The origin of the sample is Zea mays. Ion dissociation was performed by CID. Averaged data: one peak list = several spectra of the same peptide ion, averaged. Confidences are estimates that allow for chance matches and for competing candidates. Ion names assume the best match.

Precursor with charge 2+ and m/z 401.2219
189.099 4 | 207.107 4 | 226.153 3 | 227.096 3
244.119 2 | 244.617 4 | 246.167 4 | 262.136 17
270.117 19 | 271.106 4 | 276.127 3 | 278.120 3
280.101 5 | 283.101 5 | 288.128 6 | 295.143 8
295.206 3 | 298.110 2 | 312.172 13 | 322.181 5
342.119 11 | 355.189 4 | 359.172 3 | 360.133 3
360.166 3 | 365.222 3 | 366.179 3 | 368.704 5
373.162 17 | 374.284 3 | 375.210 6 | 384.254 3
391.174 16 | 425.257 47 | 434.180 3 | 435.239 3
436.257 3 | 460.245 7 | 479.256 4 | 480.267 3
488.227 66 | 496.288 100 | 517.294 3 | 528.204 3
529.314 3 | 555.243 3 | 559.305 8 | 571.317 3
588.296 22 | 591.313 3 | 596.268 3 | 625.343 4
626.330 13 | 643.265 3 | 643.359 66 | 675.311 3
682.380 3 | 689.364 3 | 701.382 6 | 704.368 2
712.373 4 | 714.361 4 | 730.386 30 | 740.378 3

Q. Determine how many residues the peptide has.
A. Number of residues: 7.

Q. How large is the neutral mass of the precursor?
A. 800.429 Da, found by subtracting 1.00728 from the m/z and multiplying the difference by 2.

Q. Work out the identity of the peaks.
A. 496.288: y(4), 643.359: y(5), 425.257: y(3), 730.386: y(6), 626.330: y(5)-NH3, 312.172: y(2), 295.143: y(2)-NH3, 288.128: b(3)-H2O, 322.181: y(5)++, 712.373: y(6)-H2O

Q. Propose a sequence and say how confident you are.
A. {"ASFALHR": "99%"}

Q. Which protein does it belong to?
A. D-amino-acid oxidase (DAO, C0PBF8), residues 72 to 78.

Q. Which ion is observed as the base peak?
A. The ion at m/z 496.288 is y(4), corresponding to the last 4 residues (ALHR), charge 1+.